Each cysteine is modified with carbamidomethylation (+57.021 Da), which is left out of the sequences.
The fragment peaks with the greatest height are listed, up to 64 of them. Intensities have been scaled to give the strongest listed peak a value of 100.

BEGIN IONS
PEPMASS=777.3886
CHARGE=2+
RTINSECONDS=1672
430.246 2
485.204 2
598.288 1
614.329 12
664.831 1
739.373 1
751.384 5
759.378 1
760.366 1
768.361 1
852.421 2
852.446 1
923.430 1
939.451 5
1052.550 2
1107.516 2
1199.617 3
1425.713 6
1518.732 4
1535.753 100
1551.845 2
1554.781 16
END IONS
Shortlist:
- QPEFLSTHPSPGTR, 99%
Modifications: none
Calculated monoisotopic mass: 1552.7634 Da
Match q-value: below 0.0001
Observed mass: 1552.763 Da
Interpreted peaks:
ion	m/z
y(4)	430.246
b(4)-NH3	485.204
b(5)-NH3	598.288
y(6)	614.329
y(12)²⁺	664.831
y(7)	751.384
y(8)	852.421
b(8)-NH3	923.430
y(9)	939.451
y(10)	1052.550
b(10)-NH3	1107.516
y(11)	1199.617
y(13)	1425.713

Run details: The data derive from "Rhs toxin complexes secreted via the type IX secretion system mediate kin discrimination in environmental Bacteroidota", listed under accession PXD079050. Biological source: Chryseobacterium nematophagum. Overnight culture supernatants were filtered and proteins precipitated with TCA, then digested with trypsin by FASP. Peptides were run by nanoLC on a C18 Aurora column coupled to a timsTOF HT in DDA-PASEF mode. Sample conditions: material: culture supernatant (secreted proteins); genotype: wild type; time: overnight culture; extract: TCA precipitation. Enzymatic digestion was performed using trypsin. The instrument used was timsTOF HT.